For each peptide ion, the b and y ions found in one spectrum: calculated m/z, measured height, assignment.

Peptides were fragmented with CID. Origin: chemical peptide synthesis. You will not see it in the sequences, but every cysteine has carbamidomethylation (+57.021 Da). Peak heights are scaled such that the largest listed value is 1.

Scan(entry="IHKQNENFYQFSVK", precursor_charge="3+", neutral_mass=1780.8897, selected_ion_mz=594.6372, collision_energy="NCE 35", mz=[190.126,240.644,246.181,251.150,254.156,311.177,333.213,375.698,379.245,386.205,432.720,459.740,480.282,506.254,507.304,516.761,581.282,587.786,608.340,621.347,638.304,651.815,702.333,725.349,750.389,766.381,768.865,771.404,818.399,834.910,864.432,918.472,1011.501,1032.515,1161.557,1174.564,1275.600,1302.623,1403.659,1449.691], I=[0.01,0.01,0.03,0.30,0.01,0.02,0.08,0.10,0.02,0.06,0.10,0.05,0.26,0.13,0.11,0.03,0.02,0.11,0.32,0.04,0.02,0.09,0.06,0.07,0.09,1.00,0.08,0.94,0.08,0.37,0.05,0.39,0.03,0.16,0.02,0.01,0.01,0.01,0.01,0.01], label=["b3(2+)","y4(2+)","y2","b2","b4(2+)","b5(2+)","y3","b6(2+)","b3","y6(2+)","b7(2+)","y7(2+)","y4","b8(2+)","b4","y8(2+)","y9(2+)","b9(2+)","y5","b5","y10(2+)","b10(2+)","y11(2+)","b11(2+)","b6","y12(2+)","b12(2+)","y6","b13(2+)","y13(2+)","b7","y7","b8","y8","y9","b9","y10","b10","y11","b11"])

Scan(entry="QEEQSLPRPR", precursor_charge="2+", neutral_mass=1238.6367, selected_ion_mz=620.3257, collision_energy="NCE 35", mz=[175.119,258.108,272.172,363.224,387.151,427.254,484.743,491.775,515.210,525.326,533.270,556.296,638.410,715.326,725.442,812.378,853.500,968.480,982.543,1065.532,1111.585], I=[0.02,0.10,0.27,0.03,0.06,0.81,0.02,1.00,0.12,0.55,0.41,0.23,0.16,0.06,0.16,0.01,0.13,0.22,0.08,0.16,0.10], label=["y1","b2","y2","y6(2+)","b3","y7(2+)","b8(2+)","y8(2+)","b4","y4","b9(2+)","y9(2+)","y5","b6","y6","b7","y7","b8","y8","b9","y9"])

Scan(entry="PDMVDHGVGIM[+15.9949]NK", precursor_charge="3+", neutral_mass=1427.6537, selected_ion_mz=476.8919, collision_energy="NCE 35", mz=[147.113,213.087,261.141,261.156,289.652,339.186,344.127,348.145,367.697,376.655,408.191,426.189,436.226,443.196,454.700,493.740,511.242,521.275,543.274,558.223,578.297,584.760,608.794,641.781,666.308,677.365,695.282,734.387,752.303,851.372,871.445,908.393,986.472,1021.477,1085.541], I=[0.02,0.18,0.05,0.05,0.01,0.09,0.04,0.32,0.06,0.31,0.05,0.20,0.16,0.05,0.12,0.05,0.03,0.05,0.19,0.15,0.50,0.08,0.97,0.03,1.00,0.13,0.04,0.31,0.06,0.02,0.01,0.01,0.01,0.02,0.01], label=["y1","b2","y4(2+)","y2","y5(2+)","y6(2+)","b3","b6(2+)","y7(2+)","b7(2+)","y3","b8(2+)","y8(2+)","b4","b9(2+)","y9(2+)","b10(2+)","y4","y10(2+)","b5","y5","b11(2+)","y11(2+)","b12(2+)","y12(2+)","y6","b6","y7","b7","b8","y8","b9","y9","b10","y10"])

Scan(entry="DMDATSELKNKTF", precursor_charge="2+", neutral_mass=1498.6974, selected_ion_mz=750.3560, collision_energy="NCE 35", mz=[247.075,267.134,362.102,395.229,433.139,440.250,496.224,509.272,534.186,534.290,553.245,569.809,617.293,621.218,627.322,637.367,667.816,692.842], I=[0.04,0.07,0.13,0.04,0.05,0.02,0.07,0.07,0.09,0.09,0.02,0.18,0.10,0.04,0.13,0.27,1.00,0.40], label=["b2","y2","b3","y3","b4","y7(2+)","b9(2+)","y4","b5","y9(2+)","b10(2+)","y10(2+)","b11(2+)","b6","y11(2+)","y5","b12(2+)","y12(2+)"])